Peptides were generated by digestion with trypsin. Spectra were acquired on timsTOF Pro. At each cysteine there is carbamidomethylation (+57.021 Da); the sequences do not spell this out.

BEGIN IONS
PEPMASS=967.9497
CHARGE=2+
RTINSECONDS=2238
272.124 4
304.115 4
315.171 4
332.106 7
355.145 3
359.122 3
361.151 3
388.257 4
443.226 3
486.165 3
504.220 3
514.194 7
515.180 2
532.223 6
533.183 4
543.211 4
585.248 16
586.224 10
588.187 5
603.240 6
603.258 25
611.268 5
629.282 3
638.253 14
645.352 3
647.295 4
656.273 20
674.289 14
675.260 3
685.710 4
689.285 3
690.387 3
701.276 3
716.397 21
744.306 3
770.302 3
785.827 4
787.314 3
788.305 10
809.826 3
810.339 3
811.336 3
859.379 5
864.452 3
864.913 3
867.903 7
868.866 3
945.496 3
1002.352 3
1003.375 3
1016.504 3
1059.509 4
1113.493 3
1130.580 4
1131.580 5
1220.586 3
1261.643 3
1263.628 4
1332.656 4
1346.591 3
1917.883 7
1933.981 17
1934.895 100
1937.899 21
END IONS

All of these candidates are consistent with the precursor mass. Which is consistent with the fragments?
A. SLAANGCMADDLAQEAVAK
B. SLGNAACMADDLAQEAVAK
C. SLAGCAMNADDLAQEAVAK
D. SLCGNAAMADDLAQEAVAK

Final answer: D, SLCGNAAMADDLAQEAVAK.

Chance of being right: 0.99
Labelled peaks:
332.106 CGN internal
361.151 b(3)
388.257 y(4)
532.223 b(5)
585.248 b(6)-H2O
586.224 b(6)-NH3
603.258 b(6)
645.352 y(6)
656.273 b(7)-H2O
674.289 b(7)
716.397 y(7)
787.314 b(8)-H2O
788.305 b(8)-NH3
859.379 y(17)-NH3 2+
867.903 y(17) 2+
1130.580 y(11)
1131.580 y(11) M+1
1332.656 y(13)
1934.895 parent